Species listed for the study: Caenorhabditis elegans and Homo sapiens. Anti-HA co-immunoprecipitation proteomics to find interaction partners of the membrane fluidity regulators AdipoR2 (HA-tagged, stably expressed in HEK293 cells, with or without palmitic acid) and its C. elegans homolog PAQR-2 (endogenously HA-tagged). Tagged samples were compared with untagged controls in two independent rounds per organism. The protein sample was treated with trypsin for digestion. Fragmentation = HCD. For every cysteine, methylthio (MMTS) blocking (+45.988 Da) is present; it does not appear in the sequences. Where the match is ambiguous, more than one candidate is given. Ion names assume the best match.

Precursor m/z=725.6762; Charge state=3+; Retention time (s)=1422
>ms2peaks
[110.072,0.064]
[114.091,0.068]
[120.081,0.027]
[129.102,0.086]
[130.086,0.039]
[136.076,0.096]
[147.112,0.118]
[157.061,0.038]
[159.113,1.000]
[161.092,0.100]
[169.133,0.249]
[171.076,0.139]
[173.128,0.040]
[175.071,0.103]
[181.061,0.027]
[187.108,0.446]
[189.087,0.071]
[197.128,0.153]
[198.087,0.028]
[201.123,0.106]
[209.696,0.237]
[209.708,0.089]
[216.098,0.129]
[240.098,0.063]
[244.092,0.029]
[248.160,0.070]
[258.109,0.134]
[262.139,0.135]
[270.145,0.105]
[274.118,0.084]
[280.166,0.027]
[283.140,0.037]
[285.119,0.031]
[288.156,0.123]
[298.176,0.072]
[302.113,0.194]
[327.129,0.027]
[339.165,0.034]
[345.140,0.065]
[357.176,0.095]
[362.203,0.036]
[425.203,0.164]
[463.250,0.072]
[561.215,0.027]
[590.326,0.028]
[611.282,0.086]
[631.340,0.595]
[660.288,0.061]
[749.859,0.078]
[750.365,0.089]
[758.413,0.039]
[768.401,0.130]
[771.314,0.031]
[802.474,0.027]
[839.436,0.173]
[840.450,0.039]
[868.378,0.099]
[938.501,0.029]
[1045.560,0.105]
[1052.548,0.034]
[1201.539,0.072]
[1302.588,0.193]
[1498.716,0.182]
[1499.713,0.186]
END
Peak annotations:
- 147.112: y1
- 248.160: y2
- 362.203: y3
- 463.250: y4
- 631.340: y6
- 768.401: y7
- 839.436: y8
- 938.501: y9
- 1052.548: y10
- 1201.539: y11
- 1302.588: y12
- 1498.716: y14
- 749.859: y14 2+
- 187.108: b2
- 288.156: b3
- 129.102: y1-H2O
- 130.086: y1-NH3
- 270.145: b3-H2O
- 357.176: b4-H2O
- 660.288: b7-NH3
- 159.113: a2
- 157.061: internal SS-H2O
- 161.092: internal TS-CO
- 169.133: internal PV-CO
- 171.076: internal TS-H2O
- 173.128: internal VT-CO
- 175.071: internal SS
- 189.087: internal TS
- 197.128: internal PV
- 198.087: internal SQ-H2O
- 201.123: internal VT
- 216.098: internal SQ
- 280.166: internal PVT-H2O
- 298.176: internal PVT
- 561.215: internal PVTCN
- 110.072: imm. H
- 750.365: y14 2+ isotope
- 1499.713: y14 isotope
Likeliest peptide: SVTSSSQPVTCNVAHPATNTK
Est. probability: 99%
Modified residues: only the fixed ones
Precursor mass error: -1.3 ppm
Share of listed intensity explained: 73%
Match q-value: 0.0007
Cleavage: one end was not made by the enzyme